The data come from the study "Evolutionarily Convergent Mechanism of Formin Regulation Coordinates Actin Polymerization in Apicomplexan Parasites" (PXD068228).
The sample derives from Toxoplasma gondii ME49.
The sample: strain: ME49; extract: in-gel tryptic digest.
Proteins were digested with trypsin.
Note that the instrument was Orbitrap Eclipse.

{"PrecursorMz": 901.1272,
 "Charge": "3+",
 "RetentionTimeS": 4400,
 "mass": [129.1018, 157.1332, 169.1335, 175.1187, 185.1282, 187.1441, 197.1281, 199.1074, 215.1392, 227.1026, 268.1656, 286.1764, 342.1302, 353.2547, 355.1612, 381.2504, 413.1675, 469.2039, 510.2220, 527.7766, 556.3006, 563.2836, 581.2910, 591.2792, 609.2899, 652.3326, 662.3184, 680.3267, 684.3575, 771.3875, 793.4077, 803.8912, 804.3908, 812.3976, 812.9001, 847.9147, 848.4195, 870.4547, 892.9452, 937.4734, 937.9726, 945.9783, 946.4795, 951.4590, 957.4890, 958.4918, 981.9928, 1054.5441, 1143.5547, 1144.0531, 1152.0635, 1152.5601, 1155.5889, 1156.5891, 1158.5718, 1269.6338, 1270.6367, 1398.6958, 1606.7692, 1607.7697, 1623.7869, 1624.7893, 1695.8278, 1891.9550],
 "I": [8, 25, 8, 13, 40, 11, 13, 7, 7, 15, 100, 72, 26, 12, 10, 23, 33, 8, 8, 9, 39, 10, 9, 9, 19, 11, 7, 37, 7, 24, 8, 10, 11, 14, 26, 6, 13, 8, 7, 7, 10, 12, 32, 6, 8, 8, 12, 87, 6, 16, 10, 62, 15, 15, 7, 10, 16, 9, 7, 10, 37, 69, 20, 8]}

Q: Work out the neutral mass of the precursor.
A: In daltons, 2700.360, from (m/z − 1.00728) × 3.

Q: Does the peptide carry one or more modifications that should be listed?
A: Negative.

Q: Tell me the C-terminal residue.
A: Arginine (R).

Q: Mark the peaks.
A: 157.1332 a2; 169.1335 internal PV-CO; 175.1187 y1; 185.1282 b2; 187.1441 internal LT-CO; 197.1281 internal PV; 199.1074 internal TP; 215.1392 internal LT; 227.1026 internal PE; 268.1656 b3-H2O; 286.1764 b3; 342.1302 internal PED; 355.1612 internal PEQ; 381.2504 b4-H2O; 413.1675 internal PEDA; 469.2039 internal PEQN; 510.2220 internal PEDAP; 527.7766 y9 2+; 556.3006 y4; 609.2899 internal PEDAPV; 684.3575 y5; 771.3875 y6; 793.4077 b8-H2O; 803.8912 y14-NH3 2+; 804.3908 y14-NH3 2+ isotope; 812.3976 y14 2+; 812.9001 y14 2+ isotope; 847.9147 y15 2+; 870.4547 y7; 945.9783 y17 2+; 957.4890 y8; 958.4918 y8 isotope; 1054.5441 y9; 1152.0635 y21 2+; 1155.5889 y10; 1156.5891 y10 isotope; 1269.6338 y11; 1270.6367 y11 isotope; 1606.7692 y14-NH3; 1607.7697 y14-NH3 isotope; 1623.7869 y14; 1624.7893 y14 isotope

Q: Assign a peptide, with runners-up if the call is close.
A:
1. ALTLPEDAPVAPEQNTPSVSQPHFR (99%)